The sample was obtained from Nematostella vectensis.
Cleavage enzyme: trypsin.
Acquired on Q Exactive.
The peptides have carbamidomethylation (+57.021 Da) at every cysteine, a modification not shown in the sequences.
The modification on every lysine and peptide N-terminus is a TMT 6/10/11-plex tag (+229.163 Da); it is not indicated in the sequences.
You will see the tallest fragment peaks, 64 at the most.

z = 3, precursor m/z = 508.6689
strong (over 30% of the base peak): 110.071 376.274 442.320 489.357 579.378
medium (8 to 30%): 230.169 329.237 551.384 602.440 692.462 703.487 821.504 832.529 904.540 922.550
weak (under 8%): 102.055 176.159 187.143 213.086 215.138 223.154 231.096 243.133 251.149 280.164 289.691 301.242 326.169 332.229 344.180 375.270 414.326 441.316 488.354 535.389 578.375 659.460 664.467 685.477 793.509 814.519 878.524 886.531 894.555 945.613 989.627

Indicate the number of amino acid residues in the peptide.
Its length is 9 residues.

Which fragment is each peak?
376.274 y1 +K, 489.357 y2 +L, 602.440 y3 +L, 703.487 y4 +T, 832.529 y5 +E, 945.613 y6 +L, 329.237 b1 +V, 442.320 b2 +I, 579.378 b3 +H, 692.462 b4 +L, 821.504 b5 +E, 922.550 b6 +T, 685.477 y4-H2O, 814.519 y5-H2O, 904.540 b6-H2O, 301.242 a1, 414.326 a2, 551.384 a3, 664.467 a4, 793.509 a5, 894.555 a6, 187.143 internal TL-CO, 213.086 internal ET-H2O, 215.138 internal TL, 223.154 internal IH-CO, 231.096 internal ET, 243.133 internal LE, 251.149 internal IH, 326.169 internal LET-H2O, 344.180 internal LET, 102.055 Imm-E, 110.071 Imm-H, 230.169 cleaved tag

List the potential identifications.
{"VIHLETLLK": "99%"}

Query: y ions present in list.
y1, y2, y3, y4, y5 and y6.

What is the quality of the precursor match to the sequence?
The expected m/z is 508.6690, making the error -0.2 ppm.